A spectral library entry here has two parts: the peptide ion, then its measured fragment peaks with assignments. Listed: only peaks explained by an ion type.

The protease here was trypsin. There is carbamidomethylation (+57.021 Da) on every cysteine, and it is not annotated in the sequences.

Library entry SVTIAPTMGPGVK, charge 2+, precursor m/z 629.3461
129.102; 498 y1-H2O+
130.087; 99 y1-NH3+
147.113; 206 y1+
157.134; 113 internal IA-CO
159.113; 515 a2+
183.113; 115 internal VT-H2O
185.129; 190 internal IA
187.108; 387 b2+
187.144; 440 internal TI-CO
201.123; 301 internal VT
215.139; 335 internal TI
270.144; 380 b3-H2O+
286.176; 116 y3-NH3+
288.156; 375 b3+
383.230; 285 b4-H2O+
393.712; 188 y8++
400.256; 153 y4+
457.277; 173 y5+
588.322; 90 y6+
786.418; 999 y8+
857.455; 663 y9+
970.536; 150 y10+
1071.587; 198 y11+
Confidence in the match: secure, 99%

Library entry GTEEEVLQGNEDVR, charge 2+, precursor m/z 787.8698
141.066; 97 b2-H2O+
159.077; 125 b2+
175.119; 186 y1+
213.160; 90 internal VL
241.081; 122 internal EE-H2O
259.093; 199 internal EE
270.109; 154 b3-H2O+
274.187; 422 y2+
388.133; 84 internal EEE
399.152; 91 b4-H2O+
417.160; 75 b4+
528.192; 112 b5-H2O+
546.203; 103 b5+
627.263; 106 b6-H2O+
632.297; 103 y5+
645.270; 143 b6+
689.321; 833 y6+
799.362; 68 y7-H2O+
800.355; 218 y7-NH3+
817.379; 566 y7+
930.464; 999 y8+
1029.533; 369 y9+
1158.576; 192 y10+
Confidence in the match: secure, 99%

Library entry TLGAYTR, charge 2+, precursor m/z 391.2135
74.061; 100 a1+
86.097; 319 imm(L/I)
136.076; 199 imm(Y)
158.092; 23 y1-NH3+
175.119; 137 y1+
187.144; 999 a2+
215.139; 126 b2+
259.140; 38 y2-NH3+
439.229; 42 y3+
510.267; 32 y4+
550.262; 24 y5-NH3+
567.288; 602 y5+
Confidence in the match: secure, 98%

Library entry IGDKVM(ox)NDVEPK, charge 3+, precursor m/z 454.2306
102.055; 113 imm(E)
129.102; 999 y1-H2O+
130.086; 161 y1-NH3+
143.118; 183 a2+
147.112; 317 y1+
171.112; 161 b2+
226.154; 112 y2-H2O+
244.165; 847 y2+
355.196; 105 y3-H2O+
400.219; 130 internal GDKV
472.278; 131 y4+
538.274; 113 y9++
592.303; 240 y11-CH4SO++
624.299; 501 y11++
848.384; 172 y7+
Confidence in the match: secure, 99%